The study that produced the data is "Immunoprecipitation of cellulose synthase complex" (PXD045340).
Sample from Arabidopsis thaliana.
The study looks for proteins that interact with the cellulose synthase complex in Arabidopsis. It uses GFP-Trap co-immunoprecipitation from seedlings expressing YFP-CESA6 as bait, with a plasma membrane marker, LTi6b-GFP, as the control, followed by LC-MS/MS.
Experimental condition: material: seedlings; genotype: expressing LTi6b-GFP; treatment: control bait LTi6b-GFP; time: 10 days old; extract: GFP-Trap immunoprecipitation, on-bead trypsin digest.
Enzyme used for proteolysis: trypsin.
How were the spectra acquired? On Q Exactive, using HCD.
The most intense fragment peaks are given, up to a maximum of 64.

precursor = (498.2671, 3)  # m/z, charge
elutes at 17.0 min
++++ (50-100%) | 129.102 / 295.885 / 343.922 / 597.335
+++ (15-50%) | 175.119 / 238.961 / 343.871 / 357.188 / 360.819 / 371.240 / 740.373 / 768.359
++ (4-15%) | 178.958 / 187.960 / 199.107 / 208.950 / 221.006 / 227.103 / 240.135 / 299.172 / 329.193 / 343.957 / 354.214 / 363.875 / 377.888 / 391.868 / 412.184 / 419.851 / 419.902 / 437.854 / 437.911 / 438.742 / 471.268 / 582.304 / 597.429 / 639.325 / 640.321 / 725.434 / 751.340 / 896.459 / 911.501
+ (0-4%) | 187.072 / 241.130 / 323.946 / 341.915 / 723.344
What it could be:
1) REAPQGEKPEPVR (confidence 0.99)
PTMs: none; Elemental formula: C63H105N21O21; Calculated mass: 1491.7794 Da; Mass error: +0.1 ppm; Bonds covered: 7 of 12; Neutral mass: 1491.779 Da
Peak annotations: [(175.119, "y1"), (371.240, "y3"), (597.335, "y5"), (299.172, "y5²⁺"), (725.434, "y6"), (911.501, "y8"), (357.188, "b3"), (582.304, "b5"), (639.325, "b6"), (768.359, "b7"), (896.459, "b8"), (354.214, "y3-NH3"), (751.340, "b7-NH3"), (329.193, "a3"), (740.373, "a7"), (412.184, "int. PQGE")]